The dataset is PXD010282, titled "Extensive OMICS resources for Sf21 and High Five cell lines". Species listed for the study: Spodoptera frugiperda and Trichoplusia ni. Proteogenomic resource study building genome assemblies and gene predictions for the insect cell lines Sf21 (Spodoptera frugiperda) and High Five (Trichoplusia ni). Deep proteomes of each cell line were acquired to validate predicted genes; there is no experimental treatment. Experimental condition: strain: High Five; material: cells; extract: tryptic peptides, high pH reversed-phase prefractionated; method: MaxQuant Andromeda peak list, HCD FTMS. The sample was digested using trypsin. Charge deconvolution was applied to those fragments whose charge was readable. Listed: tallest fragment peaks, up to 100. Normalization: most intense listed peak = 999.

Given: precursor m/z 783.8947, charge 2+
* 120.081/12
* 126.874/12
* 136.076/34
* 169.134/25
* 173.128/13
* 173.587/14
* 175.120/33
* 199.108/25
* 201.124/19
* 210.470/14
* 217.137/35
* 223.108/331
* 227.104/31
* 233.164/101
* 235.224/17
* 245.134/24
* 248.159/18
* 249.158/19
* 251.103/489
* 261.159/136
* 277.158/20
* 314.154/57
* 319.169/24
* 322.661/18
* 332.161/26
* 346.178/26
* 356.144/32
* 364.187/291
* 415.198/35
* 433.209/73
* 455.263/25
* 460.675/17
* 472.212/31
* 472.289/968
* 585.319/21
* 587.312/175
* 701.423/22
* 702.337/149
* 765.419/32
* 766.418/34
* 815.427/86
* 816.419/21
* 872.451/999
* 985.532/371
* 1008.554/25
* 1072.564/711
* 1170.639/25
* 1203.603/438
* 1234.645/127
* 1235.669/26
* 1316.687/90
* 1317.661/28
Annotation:
175.120 y1
472.289 y4
587.312 y5
702.337 y6
815.427 y7
872.451 y8
985.532 y9
1072.564 y10
1203.603 y11
1316.687 y12
251.103 b2
364.187 b3
455.263 y4-NH3
346.178 b3-H2O
223.108 a2
173.128 int(SL-CO)
201.124 int(SL)
217.137 int(LM-CO)
245.134 int(LM)
249.158 int(YL-CO)
277.158 int(YL)
136.076 immonium Y
Interpretation: SYLMSLGIDDPVTR (0.99)
Modified residues: none; Molecular formula: C68H111N17O23S; Theoretical neutral mass: 1565.7759 Da; Precursor error: -0.7 ppm; Matched intensity: 83%; Cleavages seen: 10 of 13; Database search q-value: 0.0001; Source protein: Vacuolar protein-sorting-associated protein 36 (LOC113508447, A0A7E5X299); Protein's organism: Trichoplusia ni; Precursor neutral mass: 1565.775 Da